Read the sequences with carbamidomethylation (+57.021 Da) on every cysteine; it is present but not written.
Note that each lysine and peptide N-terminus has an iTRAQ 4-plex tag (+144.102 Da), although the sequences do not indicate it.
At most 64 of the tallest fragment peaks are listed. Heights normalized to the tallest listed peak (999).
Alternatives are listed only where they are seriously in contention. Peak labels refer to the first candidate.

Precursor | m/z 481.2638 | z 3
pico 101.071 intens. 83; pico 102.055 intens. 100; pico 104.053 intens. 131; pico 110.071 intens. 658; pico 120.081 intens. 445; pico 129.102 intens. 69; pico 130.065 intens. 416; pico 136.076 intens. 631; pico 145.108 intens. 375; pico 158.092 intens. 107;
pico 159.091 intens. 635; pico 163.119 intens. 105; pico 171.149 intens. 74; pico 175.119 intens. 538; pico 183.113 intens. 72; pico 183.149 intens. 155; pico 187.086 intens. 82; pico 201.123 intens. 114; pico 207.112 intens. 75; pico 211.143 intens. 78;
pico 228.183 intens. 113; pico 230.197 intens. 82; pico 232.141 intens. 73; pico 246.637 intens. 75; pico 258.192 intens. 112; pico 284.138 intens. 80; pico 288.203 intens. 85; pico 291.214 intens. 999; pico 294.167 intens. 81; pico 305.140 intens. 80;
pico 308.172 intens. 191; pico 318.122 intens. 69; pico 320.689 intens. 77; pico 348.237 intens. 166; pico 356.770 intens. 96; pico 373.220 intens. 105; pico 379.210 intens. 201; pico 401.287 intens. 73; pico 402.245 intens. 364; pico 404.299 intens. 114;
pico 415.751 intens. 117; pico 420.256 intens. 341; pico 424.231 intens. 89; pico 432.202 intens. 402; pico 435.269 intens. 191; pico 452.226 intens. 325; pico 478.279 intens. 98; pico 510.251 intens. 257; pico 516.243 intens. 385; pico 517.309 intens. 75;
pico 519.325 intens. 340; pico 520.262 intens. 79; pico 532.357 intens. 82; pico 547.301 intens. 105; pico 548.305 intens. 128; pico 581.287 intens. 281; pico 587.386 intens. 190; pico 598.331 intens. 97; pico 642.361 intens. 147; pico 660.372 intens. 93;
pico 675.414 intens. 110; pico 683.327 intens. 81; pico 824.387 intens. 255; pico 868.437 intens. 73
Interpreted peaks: {"imm E": 102.055, "imm M": 104.053, "imm Y": 136.076, "tag ion": 145.108, "imm W": 159.091, "y1": 291.214, "b1": 308.172, "b2": 379.210, "y2-H2O": 402.245, "y2": 420.256, "b3": 510.251, "y3": 519.325, "b4": 581.287, "y5": 675.414, "b6": 824.387}
Candidates, best first:
  YAMAWGVVEK (prob. 0.99)
Mods: only the fixed ones | Formula: C62[13C]6H104N14[15N]2O16S | Calculated monoisotopic mass: 1440.7679 Da | Precursor error: +1.2 ppm | Matched intensity: 42% | Neutral mass: 1440.770 Da | Residues whose order the peaks leave open: none

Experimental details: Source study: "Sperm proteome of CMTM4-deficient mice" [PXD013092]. The sample originates from Mus musculus. Digestion enzyme: trypsin. The mass spectrometer used for acquisition was Q Exactive.